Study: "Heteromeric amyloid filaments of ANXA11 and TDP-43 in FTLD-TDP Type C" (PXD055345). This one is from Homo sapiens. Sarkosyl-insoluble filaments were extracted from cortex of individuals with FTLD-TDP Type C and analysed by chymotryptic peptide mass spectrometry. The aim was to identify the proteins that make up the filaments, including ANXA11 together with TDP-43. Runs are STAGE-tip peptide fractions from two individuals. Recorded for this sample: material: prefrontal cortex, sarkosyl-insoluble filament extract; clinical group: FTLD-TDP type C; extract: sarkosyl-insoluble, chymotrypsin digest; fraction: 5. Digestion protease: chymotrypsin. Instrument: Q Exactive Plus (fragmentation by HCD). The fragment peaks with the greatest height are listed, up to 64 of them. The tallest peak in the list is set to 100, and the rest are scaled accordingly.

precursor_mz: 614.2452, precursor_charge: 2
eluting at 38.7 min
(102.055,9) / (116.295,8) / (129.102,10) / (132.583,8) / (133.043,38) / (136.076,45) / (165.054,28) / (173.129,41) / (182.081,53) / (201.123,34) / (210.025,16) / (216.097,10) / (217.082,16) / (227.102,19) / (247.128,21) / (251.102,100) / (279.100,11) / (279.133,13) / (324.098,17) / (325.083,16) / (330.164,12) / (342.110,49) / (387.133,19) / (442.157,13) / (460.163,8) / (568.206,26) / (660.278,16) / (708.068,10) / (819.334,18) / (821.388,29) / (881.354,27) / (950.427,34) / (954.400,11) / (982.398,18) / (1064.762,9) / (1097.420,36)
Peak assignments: immonium E 102.055, immonium C(cam) 133.043, immonium Y 136.076, a(2) 173.129, y(1) 182.081, b(2) 201.123, y(2)-H2O 324.098, b(3) 330.164, y(2) 342.110, int. PEC[Carbamidomethyl] 387.133, int. ENTD 460.163, y(4) 568.206, b(6) 660.278
Candidate peptides: {"TVENTDPEC[Carbamidomethyl]Y": "high, 99%"}
Elemental formula: C50H74N12O22S | Precursor mass error: -0.2 ppm | Explained intensity: 43% | Backbone bonds with an ion: 5 of 9 | Protein: Nicotinamide phosphoribosyltransferase (NAMPT, P43490) | Organism: Homo sapiens | Measured neutral mass: 1226.476 Da